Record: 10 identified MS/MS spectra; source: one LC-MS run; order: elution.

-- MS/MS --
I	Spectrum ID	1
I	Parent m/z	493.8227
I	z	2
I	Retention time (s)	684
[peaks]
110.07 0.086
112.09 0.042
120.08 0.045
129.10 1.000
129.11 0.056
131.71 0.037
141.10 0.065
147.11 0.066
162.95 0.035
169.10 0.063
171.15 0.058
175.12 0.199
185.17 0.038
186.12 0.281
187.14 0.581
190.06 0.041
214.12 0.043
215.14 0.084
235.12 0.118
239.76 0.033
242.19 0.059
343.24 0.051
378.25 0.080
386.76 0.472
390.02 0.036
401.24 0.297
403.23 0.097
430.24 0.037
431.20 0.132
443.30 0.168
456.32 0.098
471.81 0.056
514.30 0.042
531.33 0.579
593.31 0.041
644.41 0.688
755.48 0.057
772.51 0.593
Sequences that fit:
1) TLKIKVER | confident
Interpreted peaks: imm. R-NH3 112.09, imm. R 129.11, y1+ 175.12, a2+ 187.14, b2+ 215.14, internal LK 242.19, b3+ 343.24, y6-NH3++ 378.25, y6++ 386.76, y3+ 403.23, y7++ 443.30, b4+ 456.32, y4-NH3+ 514.30, y4+ 531.33, y5+ 644.41, y6-NH3+ 755.48, y6+ 772.51

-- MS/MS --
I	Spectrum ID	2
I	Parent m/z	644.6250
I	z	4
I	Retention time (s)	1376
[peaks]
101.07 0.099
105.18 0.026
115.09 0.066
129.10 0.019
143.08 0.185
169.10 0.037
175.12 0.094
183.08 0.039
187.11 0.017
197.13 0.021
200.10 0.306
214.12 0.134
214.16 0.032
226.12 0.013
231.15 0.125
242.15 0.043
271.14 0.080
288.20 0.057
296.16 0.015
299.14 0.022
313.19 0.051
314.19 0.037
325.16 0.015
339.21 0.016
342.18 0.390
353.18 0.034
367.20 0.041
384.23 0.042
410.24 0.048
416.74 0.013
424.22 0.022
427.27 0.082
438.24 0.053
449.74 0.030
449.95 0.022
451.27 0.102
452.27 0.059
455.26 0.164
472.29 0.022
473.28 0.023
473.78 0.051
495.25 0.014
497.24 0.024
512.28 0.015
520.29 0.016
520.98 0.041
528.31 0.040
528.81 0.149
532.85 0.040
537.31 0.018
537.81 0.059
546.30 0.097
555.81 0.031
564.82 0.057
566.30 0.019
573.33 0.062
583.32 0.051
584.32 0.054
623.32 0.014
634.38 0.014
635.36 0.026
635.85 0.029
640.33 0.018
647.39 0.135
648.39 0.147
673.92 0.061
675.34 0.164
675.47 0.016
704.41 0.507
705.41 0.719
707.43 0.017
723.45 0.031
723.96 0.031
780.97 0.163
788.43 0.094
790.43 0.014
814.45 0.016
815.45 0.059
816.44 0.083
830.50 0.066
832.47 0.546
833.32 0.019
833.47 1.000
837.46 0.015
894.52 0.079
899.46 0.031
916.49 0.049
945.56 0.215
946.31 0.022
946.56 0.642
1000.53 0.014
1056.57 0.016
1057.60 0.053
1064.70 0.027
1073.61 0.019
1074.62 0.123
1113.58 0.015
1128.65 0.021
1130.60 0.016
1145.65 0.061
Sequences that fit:
1) SRIGKKPIALPQGVDVQIEGNTVR | probable
Interpreted peaks: imm. Q 101.07, y1+ 175.12, b3-H2O+ 339.21, y8-H2O++ 449.74, b15+++ 520.98, b10++ 532.85, y5+ 546.30, b18+++ 634.38, b13++ 673.92, y6+ 675.34, b14++ 723.45, b15++ 780.97, y7+ 788.43, b16++ 830.50, b17++ 894.52, y8-NH3+ 899.46, y8+ 916.49, b10+ 1064.70, y10+ 1130.60
Looks chimeric with: AAAQIQGPVYIR, charge 2, m/z 643.87; its peaks: b2+ 143.08, b3+ 214.12, y2+ 288.20, b4+ 342.18, y3+ 451.27, b5+ 455.26, b6+ 583.32, y5+ 647.39, y6+ 704.41, y7+ 832.47, y8+ 945.56, y9+ 1073.61

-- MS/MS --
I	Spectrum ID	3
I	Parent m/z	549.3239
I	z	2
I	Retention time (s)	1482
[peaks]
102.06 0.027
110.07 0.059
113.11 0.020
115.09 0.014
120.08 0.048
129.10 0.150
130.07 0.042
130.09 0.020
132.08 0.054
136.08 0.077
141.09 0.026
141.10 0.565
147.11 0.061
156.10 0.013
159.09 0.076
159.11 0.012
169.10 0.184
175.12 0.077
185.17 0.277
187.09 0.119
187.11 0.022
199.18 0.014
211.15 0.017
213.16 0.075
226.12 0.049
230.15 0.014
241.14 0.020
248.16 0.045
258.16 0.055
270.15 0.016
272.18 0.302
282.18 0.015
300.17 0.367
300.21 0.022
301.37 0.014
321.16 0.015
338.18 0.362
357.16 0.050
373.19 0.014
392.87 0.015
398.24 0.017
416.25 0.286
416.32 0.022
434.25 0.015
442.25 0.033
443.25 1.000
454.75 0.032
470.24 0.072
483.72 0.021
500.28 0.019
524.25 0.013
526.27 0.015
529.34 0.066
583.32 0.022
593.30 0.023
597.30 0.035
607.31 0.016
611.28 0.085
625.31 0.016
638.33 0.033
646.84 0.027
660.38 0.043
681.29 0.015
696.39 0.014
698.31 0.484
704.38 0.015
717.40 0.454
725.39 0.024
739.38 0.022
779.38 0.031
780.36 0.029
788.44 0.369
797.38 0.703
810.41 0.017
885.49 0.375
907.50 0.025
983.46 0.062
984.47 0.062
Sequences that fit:
1) VLPAGMLPATK | confident
Interpreted peaks: y1-H2O+ 129.10, y1-NH3+ 130.09, y1+ 147.11, a2+ 185.17, b2+ 213.16, internal PAG 226.12, y2-H2O+ 230.15, y2+ 248.16, internal PAT 270.15, internal LPA 282.18, internal PAGM 357.16, internal AGML 373.19, y4-H2O+ 398.24, y4+ 416.25, y9++ 443.25, internal PAGML 470.24, y5+ 529.34, y6+ 660.38, y7+ 717.40, y8+ 788.44, y9+ 885.49

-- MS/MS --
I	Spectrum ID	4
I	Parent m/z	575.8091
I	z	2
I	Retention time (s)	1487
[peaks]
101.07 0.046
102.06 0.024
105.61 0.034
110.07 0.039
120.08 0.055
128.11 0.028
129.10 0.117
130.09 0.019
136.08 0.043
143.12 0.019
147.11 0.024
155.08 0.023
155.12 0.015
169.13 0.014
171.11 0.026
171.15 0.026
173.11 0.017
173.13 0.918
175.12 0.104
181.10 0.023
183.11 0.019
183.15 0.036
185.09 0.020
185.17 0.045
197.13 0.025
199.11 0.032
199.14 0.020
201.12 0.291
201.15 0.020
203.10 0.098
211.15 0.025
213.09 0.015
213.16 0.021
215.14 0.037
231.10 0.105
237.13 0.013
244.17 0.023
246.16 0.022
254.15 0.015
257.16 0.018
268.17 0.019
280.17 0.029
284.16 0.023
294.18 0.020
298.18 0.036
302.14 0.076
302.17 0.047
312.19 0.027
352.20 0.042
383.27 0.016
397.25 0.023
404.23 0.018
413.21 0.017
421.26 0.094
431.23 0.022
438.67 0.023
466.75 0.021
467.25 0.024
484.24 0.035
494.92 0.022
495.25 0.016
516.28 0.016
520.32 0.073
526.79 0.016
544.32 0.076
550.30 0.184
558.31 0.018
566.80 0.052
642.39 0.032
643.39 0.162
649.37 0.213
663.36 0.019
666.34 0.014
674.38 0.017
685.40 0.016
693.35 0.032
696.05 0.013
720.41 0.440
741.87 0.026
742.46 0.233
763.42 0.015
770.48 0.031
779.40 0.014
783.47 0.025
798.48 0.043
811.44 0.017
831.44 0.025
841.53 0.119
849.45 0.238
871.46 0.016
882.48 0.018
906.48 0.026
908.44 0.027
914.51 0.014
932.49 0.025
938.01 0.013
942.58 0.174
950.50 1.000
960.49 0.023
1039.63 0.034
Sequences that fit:
1) TVTEAVEFVR | confident
Interpreted peaks: imm. E 102.06, imm. F 120.08, internal AV-CO 143.12, internal AV 171.11, a2+ 173.13, y1+ 175.12, b2-H2O+ 183.11, b2+ 201.12, internal TE-CO 203.10, internal TE-H2O 213.09, internal TE 231.10, y2-NH3+ 257.16, b3-H2O+ 284.16, internal TEA 302.14, b3+ 302.17, y3-NH3+ 404.23, y3+ 421.26, y8-H2O++ 466.75, y8-H2O++ iso1 467.25, b5-H2O+ 484.24, y9-H2O++ 516.28, y4+ 550.30, parent-H2O++ 566.80, y5+ 649.37, y6+ 720.41, y7-H2O+ 831.44, y7+ 849.45, y8-H2O+ 932.49, y8+ 950.50

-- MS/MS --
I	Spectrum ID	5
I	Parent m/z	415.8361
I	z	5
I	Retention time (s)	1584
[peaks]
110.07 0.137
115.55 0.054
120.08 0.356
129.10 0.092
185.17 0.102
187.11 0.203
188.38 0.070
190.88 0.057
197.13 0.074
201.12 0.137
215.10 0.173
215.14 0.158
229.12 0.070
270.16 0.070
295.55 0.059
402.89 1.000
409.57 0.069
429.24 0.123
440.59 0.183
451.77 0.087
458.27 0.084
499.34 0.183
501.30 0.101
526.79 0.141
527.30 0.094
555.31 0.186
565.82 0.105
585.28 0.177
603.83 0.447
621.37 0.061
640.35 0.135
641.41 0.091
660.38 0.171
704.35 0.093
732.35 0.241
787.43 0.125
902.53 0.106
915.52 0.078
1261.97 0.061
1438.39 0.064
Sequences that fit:
1) VDITLDVLPGHKFTGHVAR | confident
Interpreted peaks: imm. H 110.07, imm. F 120.08, a2+ 187.11, internal IT-H2O 197.13, internal DI-CO 201.12, b2+ 215.10, internal IT 215.14, internal DI 229.12, y5++ 270.16, y11+++ 402.89, b4+ 429.24, y12+++ 440.59, y8++ 458.27, y9++ 526.79, y10++ 555.31, y11++ 603.83, y6+ 640.35, y12++ 660.38, y7+ 787.43, y8+ 915.52

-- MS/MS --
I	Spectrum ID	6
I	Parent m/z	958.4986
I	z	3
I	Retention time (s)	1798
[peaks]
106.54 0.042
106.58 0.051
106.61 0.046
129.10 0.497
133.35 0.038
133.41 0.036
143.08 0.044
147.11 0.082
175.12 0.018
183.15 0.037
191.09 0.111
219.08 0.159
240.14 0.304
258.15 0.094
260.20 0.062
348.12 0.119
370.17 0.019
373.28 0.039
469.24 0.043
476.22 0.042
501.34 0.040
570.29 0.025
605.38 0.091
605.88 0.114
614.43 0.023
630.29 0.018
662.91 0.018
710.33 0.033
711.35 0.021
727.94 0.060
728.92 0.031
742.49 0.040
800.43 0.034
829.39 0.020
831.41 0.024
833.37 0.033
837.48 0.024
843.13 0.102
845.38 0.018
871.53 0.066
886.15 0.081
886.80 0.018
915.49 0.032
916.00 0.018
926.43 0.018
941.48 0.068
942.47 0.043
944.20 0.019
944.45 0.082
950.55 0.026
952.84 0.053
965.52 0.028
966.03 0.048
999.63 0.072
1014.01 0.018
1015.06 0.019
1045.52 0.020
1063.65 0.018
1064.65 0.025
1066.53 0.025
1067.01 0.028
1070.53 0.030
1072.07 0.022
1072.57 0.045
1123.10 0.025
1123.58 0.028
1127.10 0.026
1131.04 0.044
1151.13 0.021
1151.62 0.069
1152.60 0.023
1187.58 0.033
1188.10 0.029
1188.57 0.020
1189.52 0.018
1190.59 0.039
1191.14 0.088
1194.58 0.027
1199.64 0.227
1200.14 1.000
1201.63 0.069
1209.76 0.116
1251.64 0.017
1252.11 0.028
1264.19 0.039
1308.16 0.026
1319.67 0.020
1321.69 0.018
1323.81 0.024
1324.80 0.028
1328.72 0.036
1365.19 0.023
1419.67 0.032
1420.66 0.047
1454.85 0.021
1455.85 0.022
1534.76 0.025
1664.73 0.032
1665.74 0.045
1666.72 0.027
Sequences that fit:
1) SMEKPGTNVTGTTDMNPIKEQLQLLK | confident
Interpreted peaks: y1-H2O+ 129.10, y1+ 147.11, a2+ 191.09, b2+ 219.08, internal VTG-H2O 240.14, internal VTG 258.15, y2+ 260.20, b3+ 348.12, internal PGTN 370.17, y3+ 373.28, internal PGTNV 469.24, b4+ 476.22, y4+ 501.34, internal PGTNVT 570.29, y10++ 605.38, y10++ iso1 605.88, y5+ 614.43, b6+ 630.29, b14++ 710.33, y12++ 727.94, y6+ 742.49, b8+ 845.38, y7+ 871.53, b9-H2O+ 926.43, b9+ 944.45, y17++ 965.52, y17++ iso1 966.03, y8+ 999.63, y18++ 1015.06, y19++ 1072.07, y19++ iso1 1072.57, y21++ 1151.13, y22-NH3++ 1191.14, y22++ 1199.64, y10+ 1209.76, y24-NH3++ 1319.67, y11+ 1323.81, y11+ iso1 1324.80, b14+ 1419.67, b14+ iso1 1420.66, y12+ 1454.85, y12+ iso1 1455.85, b16+ 1664.73, b16+ iso1 1665.74

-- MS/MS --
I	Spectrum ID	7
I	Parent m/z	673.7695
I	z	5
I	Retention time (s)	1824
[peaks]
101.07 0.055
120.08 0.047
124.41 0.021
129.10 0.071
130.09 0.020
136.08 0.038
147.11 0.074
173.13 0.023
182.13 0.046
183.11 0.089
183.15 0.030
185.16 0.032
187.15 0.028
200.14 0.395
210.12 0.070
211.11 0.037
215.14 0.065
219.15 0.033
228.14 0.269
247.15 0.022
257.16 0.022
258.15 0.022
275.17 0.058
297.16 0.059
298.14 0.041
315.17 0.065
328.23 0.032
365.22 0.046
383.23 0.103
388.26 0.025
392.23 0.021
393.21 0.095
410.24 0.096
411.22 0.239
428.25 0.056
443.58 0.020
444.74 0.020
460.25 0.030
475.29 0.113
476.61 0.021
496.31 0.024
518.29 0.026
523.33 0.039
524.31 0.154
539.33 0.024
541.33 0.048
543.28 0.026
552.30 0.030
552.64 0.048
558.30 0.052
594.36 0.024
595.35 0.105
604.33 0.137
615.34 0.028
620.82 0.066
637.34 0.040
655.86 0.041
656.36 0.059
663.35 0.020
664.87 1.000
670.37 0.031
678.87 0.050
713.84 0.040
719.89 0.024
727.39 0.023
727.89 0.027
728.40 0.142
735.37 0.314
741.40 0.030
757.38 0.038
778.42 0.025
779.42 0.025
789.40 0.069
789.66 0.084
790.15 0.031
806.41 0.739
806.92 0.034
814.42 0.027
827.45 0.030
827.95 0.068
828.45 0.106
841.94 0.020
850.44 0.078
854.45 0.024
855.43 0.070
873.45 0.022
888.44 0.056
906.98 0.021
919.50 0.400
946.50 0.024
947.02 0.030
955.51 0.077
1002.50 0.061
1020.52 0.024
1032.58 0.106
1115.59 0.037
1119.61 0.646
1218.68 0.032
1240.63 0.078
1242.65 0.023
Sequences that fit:
1) KGIEDAKKNMIQVPLSGTTIPHEVIGEFGAGK | probable
Interpreted peaks: imm. Q 101.07, imm. F 120.08, y1-H2O+ 129.10, y1-NH3+ 130.09, y1+ 147.11, y3-H2O+ 257.16, y3-NH3+ 258.15, y3+ 275.17, y4-NH3+ 315.17, b4-H2O+ 410.24, b4-NH3+ 411.22, b4+ 428.25, b14+++ 518.29, b5+ 543.28, b10++ 558.30, y12++ 620.82, y19+++ 637.34, y20+++ 670.37, b12++ 678.87, b13-NH3++ 719.89, y14++ 727.89, b13++ 728.40, y8+ 778.42, y16++ 806.92, y17++ 850.44, y18++ 906.98, y19-H2O++ 946.50, b18-H2O++ 947.02, y19++ 955.51, b10+ 1115.59, y12+ 1240.63

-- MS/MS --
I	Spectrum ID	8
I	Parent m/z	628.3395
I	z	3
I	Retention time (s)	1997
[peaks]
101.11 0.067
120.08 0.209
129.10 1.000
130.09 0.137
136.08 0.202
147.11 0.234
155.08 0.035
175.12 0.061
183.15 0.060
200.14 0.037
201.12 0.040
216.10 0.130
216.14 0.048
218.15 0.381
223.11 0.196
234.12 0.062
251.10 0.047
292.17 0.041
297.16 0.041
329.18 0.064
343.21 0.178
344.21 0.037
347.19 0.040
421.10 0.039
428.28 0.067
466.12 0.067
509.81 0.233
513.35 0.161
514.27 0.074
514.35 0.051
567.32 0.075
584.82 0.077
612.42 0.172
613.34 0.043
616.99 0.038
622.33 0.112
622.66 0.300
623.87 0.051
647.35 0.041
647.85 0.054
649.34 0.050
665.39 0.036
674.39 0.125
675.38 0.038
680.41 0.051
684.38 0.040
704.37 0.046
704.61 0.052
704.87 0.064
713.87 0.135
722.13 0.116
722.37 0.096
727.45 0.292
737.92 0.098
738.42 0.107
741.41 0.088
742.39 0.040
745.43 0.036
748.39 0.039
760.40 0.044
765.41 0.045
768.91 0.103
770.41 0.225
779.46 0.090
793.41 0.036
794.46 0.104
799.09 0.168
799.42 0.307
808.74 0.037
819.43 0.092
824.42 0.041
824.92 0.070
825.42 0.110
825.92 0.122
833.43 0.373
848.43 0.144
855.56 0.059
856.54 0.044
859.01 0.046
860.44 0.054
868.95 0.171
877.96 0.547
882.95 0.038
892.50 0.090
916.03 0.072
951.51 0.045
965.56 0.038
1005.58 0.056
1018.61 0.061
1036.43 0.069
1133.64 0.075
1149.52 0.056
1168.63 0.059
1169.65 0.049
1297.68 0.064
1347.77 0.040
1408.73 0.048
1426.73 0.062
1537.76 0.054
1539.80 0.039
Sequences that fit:
1) KSQLEEYLFRIEEAK | confident
Interpreted peaks: a1+ 101.11, imm. F 120.08, y1-H2O+ 129.10, y1-NH3+ 130.09, imm. Y 136.08, y1+ 147.11, y2-H2O+ 200.14, y2-NH3+ 201.12, internal SQ 216.10, b2+ 216.14, y2+ 218.15, y3-H2O+ 329.18, y3+ 347.19, y9++ 584.82, parent-H2O+++ 622.33, parent-NH3+++ 622.66, b10++ 647.85, y10++ 649.34, y11-H2O++ 704.87, y11++ 713.87, y6+ 745.43, b12-NH3++ 760.40, b12++ 768.91, y12++ 770.41, b13-H2O++ 824.42, b13-NH3++ 824.92, y13-H2O++ 825.42, y13-NH3++ 825.92, b13++ 833.43, b14-NH3++ 860.44, b14++ 868.95, y14++ 877.96, y7+ 892.50, y8+ 1005.58, y9+ 1168.63, y10+ 1297.68, y11-H2O+ 1408.73, y11+ 1426.73, y12+ 1539.80

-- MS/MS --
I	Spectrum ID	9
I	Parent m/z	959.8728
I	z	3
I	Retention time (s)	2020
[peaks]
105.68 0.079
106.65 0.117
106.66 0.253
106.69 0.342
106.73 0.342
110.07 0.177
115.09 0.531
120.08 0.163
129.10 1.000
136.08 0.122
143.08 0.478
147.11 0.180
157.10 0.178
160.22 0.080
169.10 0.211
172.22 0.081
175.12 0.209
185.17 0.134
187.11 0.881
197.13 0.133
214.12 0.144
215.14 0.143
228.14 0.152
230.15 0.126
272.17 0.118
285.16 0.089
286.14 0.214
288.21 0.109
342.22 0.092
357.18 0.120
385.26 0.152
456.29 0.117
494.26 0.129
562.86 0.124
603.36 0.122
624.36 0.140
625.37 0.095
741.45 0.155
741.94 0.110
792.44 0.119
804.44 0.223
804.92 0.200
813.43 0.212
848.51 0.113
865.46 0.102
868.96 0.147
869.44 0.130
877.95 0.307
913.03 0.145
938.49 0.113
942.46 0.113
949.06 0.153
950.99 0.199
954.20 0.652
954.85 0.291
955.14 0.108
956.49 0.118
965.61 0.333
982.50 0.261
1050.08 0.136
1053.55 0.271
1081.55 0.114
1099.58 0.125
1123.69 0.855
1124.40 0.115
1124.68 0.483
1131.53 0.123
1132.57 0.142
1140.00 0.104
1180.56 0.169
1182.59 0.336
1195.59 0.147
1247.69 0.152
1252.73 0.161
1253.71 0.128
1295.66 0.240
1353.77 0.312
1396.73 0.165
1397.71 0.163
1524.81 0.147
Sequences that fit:
1) RFVTVSTFDEITKTEPEKSLLVPLK | probable
Interpreted peaks: imm. F 120.08, y1-H2O+ 129.10, y1+ 147.11, y7++ 385.26, b5+ 603.36, y13++ 741.45, b14-H2O++ 804.44, b14-NH3++ 804.92, b14++ 813.43, y15++ 848.51, b15-H2O++ 868.96, b15-NH3++ 869.44, b15++ 877.95, y16++ 913.03, parent-NH3+++ 954.20, b17-NH3++ 982.50, b9+ 1053.55, b10+ 1182.59, y11+ 1252.73, b11+ 1295.66, b12+ 1396.73, b13+ 1524.81

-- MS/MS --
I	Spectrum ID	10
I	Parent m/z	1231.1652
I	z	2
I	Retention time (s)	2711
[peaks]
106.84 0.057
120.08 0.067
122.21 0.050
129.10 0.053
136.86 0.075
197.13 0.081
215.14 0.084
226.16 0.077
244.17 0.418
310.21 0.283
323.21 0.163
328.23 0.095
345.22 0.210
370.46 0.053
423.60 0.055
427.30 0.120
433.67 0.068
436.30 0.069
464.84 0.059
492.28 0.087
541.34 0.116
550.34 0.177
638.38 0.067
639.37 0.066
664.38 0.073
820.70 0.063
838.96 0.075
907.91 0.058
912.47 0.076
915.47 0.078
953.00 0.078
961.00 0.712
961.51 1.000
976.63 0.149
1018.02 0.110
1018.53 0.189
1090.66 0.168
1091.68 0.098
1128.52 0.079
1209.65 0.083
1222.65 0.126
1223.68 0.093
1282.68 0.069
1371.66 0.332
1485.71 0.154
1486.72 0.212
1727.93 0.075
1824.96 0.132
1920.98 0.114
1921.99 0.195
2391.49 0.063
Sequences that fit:
1) ITLVNPPKINPPFDEFFFTPK | confident
Interpreted peaks: imm. F 120.08, y1-H2O+ 129.10, b2-H2O+ 197.13, b2+ 215.14, y2+ 244.17, b3-H2O+ 310.21, internal PPK 323.21, b3+ 328.23, y3+ 345.22, b4+ 427.30, y4+ 492.28, b5+ 541.34, internal PPKIN 550.34, b6+ 638.38, y15++ 912.47, y7+ 915.47, y16++ 961.00, y16++ iso1 961.51, b9+ 976.63, y17++ 1018.02, y17++ iso1 1018.53, b10+ 1090.66, parent-NH3++ 1222.65, y11+ 1371.66, y12+ 1485.71, y12+ iso1 1486.72, y16+ 1920.98, y16+ iso1 1921.99

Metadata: The biological source of the sample is Desulfofundulus sp. TPOSR. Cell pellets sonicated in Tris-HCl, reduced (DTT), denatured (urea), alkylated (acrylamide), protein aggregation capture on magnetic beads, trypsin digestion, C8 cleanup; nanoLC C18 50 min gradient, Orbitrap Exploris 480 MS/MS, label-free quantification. Recorded for this sample: strain: TPOSR (DSM 110707); genome: GCF_011393055.1; material: cells; treatment: lactate (20 mM) as electron donor; time: mid-exponential phase. Proteolytic enzyme: trypsin. Mass spectrometer: Orbitrap Exploris 480. Fragmentation method: HCD.